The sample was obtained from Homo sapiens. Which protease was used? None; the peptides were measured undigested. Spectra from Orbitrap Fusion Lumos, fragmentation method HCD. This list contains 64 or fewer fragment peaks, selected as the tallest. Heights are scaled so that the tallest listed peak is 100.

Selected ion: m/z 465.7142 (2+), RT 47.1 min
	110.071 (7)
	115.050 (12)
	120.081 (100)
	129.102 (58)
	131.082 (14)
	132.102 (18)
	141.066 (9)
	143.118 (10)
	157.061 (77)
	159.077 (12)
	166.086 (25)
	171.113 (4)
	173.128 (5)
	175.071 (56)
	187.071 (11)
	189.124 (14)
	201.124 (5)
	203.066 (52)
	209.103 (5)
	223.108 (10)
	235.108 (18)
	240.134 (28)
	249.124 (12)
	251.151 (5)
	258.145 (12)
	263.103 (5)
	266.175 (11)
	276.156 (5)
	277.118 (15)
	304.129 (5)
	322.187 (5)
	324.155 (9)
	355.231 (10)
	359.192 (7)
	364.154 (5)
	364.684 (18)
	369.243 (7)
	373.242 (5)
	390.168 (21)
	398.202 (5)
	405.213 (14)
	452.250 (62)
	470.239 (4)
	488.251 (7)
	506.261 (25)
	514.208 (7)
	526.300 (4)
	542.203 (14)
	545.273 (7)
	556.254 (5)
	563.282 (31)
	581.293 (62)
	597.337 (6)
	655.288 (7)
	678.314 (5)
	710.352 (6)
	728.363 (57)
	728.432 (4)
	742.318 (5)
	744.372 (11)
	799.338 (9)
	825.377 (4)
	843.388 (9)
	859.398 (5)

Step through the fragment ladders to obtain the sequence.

Precursor at m/z 465.7142 and 2+, hence neutral mass 929.414 Da.

The y ladder begins at 19.018 (water plus a proton) and is read from the C-terminus:
y1 166.086: +147.068 = F
y2 223.108: +57.022 = G
y3 324.155: +101.047 = T
y4 452.250: +128.095 = K
y5 581.293: +129.043 = E
y6 728.363: +147.070 = F
y7 843.388: +115.025 = D
Interval from the last y ion to the full peptide (MH+): 87.03 = S

SDFEKTGF matches; calculated mass 929.413 Da.

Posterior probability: 99%
Labelled peaks: y1 166.09; y2 223.11; y3 324.16; y4 452.25; y5 581.29; y6 728.36; y6++ 364.68; y7 843.39; b2 203.07; y5-H2O 563.28; y6-H2O 710.35; y7-H2O 825.38; a2 175.07; int(TG-CO) 131.08; int(TG-H2O) 141.07; int(TG) 159.08; int(DF-CO) 235.11; int(EK-H2O) 240.13; int(FE-CO) 249.12; int(EK) 258.15; int(DF) 263.10; int(FE) 277.12; int(EKT) 359.19; int(FEK) 405.21; int(FEKT) 506.26; immonium F 120.08